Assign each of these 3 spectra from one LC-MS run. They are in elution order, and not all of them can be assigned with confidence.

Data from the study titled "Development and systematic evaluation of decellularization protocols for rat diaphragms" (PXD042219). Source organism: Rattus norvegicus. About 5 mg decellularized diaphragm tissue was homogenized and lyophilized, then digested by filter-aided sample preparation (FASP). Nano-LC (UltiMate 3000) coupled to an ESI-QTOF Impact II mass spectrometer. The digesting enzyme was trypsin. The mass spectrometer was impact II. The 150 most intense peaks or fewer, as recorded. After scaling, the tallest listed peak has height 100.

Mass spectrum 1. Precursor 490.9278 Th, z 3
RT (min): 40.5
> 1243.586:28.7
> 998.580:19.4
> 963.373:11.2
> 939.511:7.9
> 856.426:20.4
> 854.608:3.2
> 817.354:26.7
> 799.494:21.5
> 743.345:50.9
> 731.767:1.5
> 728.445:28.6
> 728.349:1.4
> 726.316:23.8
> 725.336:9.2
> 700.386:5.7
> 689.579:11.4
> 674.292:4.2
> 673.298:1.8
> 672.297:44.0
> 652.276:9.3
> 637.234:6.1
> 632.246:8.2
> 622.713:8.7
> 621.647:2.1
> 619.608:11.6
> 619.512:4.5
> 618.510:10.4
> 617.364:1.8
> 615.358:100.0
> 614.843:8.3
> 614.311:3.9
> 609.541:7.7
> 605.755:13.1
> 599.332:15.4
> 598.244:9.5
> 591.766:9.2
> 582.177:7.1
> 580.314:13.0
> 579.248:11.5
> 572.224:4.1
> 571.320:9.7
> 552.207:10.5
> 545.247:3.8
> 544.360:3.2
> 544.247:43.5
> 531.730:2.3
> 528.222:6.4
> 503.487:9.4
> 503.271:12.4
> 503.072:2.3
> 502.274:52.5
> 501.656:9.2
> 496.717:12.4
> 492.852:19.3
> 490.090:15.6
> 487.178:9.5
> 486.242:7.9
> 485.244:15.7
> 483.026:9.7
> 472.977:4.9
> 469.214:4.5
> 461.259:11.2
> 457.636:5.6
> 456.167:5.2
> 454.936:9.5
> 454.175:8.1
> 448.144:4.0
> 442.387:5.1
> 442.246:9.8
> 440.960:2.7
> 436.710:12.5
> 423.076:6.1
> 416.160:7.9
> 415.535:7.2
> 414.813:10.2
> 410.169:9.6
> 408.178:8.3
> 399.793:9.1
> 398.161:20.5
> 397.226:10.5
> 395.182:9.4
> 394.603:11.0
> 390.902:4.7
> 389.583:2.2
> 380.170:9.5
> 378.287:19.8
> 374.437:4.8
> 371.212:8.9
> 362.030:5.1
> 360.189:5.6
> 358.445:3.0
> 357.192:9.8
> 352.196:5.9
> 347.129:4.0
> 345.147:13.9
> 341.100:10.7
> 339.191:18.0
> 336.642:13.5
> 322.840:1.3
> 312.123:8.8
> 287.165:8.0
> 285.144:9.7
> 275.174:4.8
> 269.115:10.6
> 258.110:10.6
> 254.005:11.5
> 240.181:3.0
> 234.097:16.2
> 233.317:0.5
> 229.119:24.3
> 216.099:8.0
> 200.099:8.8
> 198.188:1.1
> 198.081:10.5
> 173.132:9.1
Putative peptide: QESQAQAILQQAR
Match confidence: 99%
Calculated monoisotopic mass: 1469.7587 Da
Mass error: +2.0 ppm
Residues the ladder does not order: Q1-E2, Q10-R13
Fragment matches:
502.274 → y(4)+
615.358 → y(5)+
728.445 → y(6)+
799.494 → y(7)+
998.580 → y(9)+
258.110 → b(2)+
345.147 → b(3)+
544.247 → b(5)+
672.297 → b(6)+
743.345 → b(7)+
856.426 → b(8)+
357.192 → y(3)-NH3+
456.167 → b(4)-NH3+
725.336 → b(7)-H2O+
726.316 → b(7)-NH3+
485.244 → precursor-NH3+++
545.247 → b(5)+ isotope
673.298 → b(6)+ isotope

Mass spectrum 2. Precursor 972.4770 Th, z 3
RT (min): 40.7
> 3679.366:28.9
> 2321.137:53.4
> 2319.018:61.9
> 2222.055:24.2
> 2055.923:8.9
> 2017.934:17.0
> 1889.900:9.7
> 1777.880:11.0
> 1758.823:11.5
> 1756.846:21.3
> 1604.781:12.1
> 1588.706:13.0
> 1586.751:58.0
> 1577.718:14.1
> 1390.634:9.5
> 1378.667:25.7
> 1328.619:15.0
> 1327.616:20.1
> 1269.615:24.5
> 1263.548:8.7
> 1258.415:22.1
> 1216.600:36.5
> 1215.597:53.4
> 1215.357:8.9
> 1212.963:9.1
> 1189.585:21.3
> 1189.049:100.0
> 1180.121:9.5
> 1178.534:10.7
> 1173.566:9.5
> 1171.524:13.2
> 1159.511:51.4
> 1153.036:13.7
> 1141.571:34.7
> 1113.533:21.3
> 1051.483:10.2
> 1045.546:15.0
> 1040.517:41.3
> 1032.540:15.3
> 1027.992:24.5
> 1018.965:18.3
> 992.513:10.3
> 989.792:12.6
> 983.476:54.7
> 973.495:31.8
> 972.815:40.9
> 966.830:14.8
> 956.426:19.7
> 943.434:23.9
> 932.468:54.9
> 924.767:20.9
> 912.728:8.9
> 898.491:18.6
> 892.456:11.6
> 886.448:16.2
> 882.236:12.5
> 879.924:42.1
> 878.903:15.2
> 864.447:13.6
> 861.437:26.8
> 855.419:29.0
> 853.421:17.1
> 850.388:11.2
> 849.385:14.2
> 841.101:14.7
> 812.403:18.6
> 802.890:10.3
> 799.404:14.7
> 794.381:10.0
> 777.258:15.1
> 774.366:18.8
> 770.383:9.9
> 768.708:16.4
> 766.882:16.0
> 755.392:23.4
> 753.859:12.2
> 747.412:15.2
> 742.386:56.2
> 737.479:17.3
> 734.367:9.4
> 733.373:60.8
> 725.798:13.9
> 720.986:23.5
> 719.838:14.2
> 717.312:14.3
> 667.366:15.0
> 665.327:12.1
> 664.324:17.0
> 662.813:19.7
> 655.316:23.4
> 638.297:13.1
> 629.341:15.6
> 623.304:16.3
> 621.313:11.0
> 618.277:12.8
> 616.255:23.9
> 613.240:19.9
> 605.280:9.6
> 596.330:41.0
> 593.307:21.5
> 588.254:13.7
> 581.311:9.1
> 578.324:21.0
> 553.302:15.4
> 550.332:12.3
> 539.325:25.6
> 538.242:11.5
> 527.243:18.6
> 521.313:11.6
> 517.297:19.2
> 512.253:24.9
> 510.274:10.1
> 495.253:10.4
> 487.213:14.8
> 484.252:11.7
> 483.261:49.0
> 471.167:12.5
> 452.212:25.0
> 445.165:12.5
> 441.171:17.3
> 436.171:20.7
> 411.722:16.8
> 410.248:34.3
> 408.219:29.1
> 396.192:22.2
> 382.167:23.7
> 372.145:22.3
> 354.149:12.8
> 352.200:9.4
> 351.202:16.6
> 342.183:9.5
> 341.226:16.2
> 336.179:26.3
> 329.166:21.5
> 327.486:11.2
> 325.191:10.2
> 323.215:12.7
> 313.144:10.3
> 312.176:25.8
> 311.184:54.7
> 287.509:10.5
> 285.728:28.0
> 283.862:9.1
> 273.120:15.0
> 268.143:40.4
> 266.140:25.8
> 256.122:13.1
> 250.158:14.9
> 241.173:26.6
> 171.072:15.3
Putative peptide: GLTGPIGP[Oxidation]P[Oxidation]GPAGAP[Oxidation]GDKGETGPSGP[Oxidation]AGPTGAR
Match confidence: 25%
Runners-up: GLTGPIGPP[Oxidation]GP[Oxidation]AGAP[Oxidation]GDKGETGPSGP[Oxidation]AGPTGAR 10%; anything else 65%
These differ only in where the modification sits.
Fragment matches for the first candidate:
629.341 → y(7)+
742.386 → y(8)+
799.404 → y(9)+
886.448 → y(10)+
983.476 → y(11)+
1040.517 → y(12)+
1141.571 → y(13)+
1327.616 → y(15)+
664.324 → y(15)++
1018.965 → y(23)++
1189.049 → y(27)++
539.325 → b(6)+
596.330 → b(7)+
483.261 → y(5)-H2O+
484.252 → y(5)-NH3+
512.253 → y(12)-NH3++
655.316 → y(15)-H2O++
719.838 → y(16)-NH3++
408.219 → b(5)-H2O+
521.313 → b(6)-H2O+
578.324 → b(7)-H2O+
861.437 → b(10)-H2O+
1756.846 → b(20)-H2O+
396.192 → internal P[Oxidation]GPAG
452.212 → internal P[Oxidation]P[Oxidation]GPA
1328.619 → y(15)+ isotope

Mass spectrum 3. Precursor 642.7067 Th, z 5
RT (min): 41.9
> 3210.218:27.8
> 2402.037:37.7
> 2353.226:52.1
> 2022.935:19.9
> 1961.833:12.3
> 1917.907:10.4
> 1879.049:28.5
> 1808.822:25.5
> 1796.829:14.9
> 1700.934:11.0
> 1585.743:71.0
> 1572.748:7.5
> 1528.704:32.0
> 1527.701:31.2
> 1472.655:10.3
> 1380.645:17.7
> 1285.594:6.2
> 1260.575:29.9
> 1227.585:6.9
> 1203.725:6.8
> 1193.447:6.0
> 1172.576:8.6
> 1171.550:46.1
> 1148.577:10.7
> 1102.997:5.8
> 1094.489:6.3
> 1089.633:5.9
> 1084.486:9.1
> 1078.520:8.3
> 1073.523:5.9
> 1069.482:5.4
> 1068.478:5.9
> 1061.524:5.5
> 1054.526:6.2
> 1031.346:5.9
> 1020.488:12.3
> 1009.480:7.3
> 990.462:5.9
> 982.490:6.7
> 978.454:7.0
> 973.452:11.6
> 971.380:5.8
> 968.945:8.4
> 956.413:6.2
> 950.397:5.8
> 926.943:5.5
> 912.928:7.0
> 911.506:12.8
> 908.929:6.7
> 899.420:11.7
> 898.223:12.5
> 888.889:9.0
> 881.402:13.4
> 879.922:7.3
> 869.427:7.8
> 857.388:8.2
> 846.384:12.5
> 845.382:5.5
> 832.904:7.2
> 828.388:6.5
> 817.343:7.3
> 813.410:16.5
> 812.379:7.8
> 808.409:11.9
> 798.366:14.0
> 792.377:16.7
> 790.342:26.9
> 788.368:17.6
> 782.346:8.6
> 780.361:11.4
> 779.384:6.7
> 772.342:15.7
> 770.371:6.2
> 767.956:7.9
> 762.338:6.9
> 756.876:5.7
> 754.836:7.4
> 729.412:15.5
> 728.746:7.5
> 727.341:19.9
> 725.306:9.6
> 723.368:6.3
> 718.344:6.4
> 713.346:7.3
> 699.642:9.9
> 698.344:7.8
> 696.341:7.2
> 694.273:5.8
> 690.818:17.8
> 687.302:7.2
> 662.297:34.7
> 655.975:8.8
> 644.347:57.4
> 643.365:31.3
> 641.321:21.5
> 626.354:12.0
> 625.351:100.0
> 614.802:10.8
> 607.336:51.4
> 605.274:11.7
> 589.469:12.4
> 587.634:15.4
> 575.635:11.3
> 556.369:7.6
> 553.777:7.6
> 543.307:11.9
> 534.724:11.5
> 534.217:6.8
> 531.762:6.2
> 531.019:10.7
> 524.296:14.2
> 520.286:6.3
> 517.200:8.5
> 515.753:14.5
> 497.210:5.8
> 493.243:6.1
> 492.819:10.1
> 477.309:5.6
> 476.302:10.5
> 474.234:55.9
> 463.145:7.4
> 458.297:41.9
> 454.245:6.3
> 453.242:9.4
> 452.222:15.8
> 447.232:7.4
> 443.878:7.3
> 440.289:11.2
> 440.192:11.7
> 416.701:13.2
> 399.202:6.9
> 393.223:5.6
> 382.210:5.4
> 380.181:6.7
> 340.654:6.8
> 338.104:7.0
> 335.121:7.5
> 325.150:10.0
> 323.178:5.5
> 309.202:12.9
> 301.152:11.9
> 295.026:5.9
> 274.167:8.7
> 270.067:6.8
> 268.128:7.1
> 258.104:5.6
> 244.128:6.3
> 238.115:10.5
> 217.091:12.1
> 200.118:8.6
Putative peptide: GGAGPP[Oxidation]GPEGGKGPAGPP[Oxidation]GPP[Oxidation]GTSGPP[Oxidation]GLQGMP[Oxidation]GER
Match confidence: 25%
Runners-up: anything else 75%
Fragment matches:
474.234 → y(4)+
605.274 → y(5)+
662.297 → y(6)+
790.342 → y(7)+
452.222 → y(8)++
1073.523 → y(10)+
1227.585 → y(12)+
1472.655 → y(15)+
1585.743 → y(16)+
926.943 → y(19)++
978.454 → b(12)+
1260.575 → b(16)+
1527.701 → b(19)+
869.427 → b(21)++
1020.488 → b(25)++
772.342 → y(7)-H2O+
832.904 → y(17)-H2O++
1171.550 → y(25)-H2O++
727.341 → b(18)-NH3++
2022.935 → b(25)-NH3+
268.128 → internal GPP[Oxidation]
325.150 → internal GPP[Oxidation]G
493.243 → internal PAGPP[Oxidation]G
1528.704 → b(19)+ isotope